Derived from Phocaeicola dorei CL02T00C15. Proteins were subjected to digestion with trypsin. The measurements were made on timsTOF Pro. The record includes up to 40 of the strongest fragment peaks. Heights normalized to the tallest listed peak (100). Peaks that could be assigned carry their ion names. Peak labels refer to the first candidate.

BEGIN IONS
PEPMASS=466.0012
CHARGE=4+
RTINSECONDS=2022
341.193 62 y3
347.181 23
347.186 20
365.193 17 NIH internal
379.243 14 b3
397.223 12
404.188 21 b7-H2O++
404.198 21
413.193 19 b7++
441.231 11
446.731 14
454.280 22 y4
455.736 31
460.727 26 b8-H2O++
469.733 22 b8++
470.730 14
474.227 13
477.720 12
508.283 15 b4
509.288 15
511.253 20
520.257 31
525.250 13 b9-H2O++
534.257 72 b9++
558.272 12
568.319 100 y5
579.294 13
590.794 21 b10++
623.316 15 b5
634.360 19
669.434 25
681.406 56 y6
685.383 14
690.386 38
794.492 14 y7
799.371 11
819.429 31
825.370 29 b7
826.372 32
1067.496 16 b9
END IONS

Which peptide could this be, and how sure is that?
#1 HLKEDDSIEIINIHGK (confidence 0.99)